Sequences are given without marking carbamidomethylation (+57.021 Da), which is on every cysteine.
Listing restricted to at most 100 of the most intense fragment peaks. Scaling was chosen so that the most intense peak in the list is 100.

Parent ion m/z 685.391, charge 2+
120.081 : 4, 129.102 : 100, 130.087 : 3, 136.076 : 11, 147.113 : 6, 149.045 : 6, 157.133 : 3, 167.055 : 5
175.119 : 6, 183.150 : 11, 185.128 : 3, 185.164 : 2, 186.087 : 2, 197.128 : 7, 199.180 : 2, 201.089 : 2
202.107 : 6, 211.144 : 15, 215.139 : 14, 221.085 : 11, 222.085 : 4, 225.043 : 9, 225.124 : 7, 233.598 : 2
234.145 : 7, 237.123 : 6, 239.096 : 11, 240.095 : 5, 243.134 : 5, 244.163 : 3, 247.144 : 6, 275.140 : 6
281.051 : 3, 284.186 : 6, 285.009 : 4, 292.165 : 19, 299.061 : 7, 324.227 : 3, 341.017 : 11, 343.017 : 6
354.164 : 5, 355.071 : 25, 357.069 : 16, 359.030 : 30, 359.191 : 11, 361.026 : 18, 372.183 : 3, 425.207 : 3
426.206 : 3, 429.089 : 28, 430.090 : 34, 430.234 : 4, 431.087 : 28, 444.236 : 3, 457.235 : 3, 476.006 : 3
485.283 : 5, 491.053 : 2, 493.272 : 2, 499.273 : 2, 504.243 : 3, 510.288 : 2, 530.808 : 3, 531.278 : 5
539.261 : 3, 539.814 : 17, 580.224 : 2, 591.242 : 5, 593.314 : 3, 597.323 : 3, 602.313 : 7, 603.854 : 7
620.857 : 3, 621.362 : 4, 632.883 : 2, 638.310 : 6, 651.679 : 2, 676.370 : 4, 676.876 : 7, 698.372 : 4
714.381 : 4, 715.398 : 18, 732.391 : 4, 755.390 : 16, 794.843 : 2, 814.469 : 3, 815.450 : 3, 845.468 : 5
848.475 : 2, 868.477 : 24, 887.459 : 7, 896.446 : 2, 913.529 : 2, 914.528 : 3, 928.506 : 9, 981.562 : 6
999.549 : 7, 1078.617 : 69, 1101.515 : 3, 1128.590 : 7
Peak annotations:
129.102  y1-H2O
1078.617  y10
868.477  y8
292.165  b2
539.814  y10^2+
755.390  y7
359.191  internal LGTS
136.076  imm(Y)
234.145  y2
676.876  precursor-NH3^2+
603.854  y11^2+
981.562  y9
275.140  b2-NH3
147.113  y1
698.372  y6
597.323  y5
130.087  y1-NH3
324.227  internal PLL
530.808  y10-H2O^2+
493.272  y4-NH3
510.288  y4
Proposed sequence: YKPLLGTSYISK
Posterior probability: 99%
PTMs: none
Chemical formula: C65H104N14O18
Monoisotopic mass: 1368.7653 Da
Intensity explained: 38%
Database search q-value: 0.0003

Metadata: The peptides come from proteins digested with trypsin. Spectra were acquired by HCD fragmentation; the instrument was LTQ Orbitrap Elite.